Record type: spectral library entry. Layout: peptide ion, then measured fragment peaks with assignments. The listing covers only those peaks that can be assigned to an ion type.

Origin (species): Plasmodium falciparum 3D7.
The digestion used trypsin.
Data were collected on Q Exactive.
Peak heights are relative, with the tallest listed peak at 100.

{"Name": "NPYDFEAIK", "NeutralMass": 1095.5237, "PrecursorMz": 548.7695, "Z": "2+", "moz": [129.103,130.086,136.076,147.113,184.108,195.076,212.103,233.129,235.108,260.196,261.123,263.103,277.118,279.096,331.234,348.155,357.156,358.137,375.166,376.150,392.143,442.268,460.277,463.183,490.195,607.345,652.263,722.369,867.422,885.434], "abundance": [13.0,16.6,16.9,30.9,13.7,10.5,5.7,16.9,4.5,16.2,4.6,5.7,8.7,2.1,29.0,12.8,7.4,13.6,4.6,11.1,8.1,3.3,8.6,25.5,2.3,64.4,2.1,100.0,2.6,73.3], "label": ["y1-H2O","y1-NH3","immonium Y","y1","a2","b2-NH3","b2","internal-PY-CO","internal-DF-CO","y2","internal-PY","internal-DF","internal-FE","internal-YD","y3","internal-FEA","b3-H2O","b3-NH3","b3","internal-PYD","internal-DFE","y4-H2O","y4","internal-DFEA","b4","y5","internal-PYDFE","y6","y7-H2O","y7"]}
How sure: 99%

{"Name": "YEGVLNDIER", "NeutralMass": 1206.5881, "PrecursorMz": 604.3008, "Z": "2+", "moz": [136.076,175.119,228.133,265.118,293.113,304.162,343.160,350.136,417.246,532.274,646.313,759.397,858.468,915.488], "abundance": [56.1,10.6,1.6,59.7,32.2,3.1,3.1,22.6,13.7,2.8,24.0,55.4,6.9,100.0], "label": ["immonium Y","y1","internal-LN","a2","b2","y2","internal-LND","b3","y3","y4","y5","y6","y7","y8"]}
How sure: 99%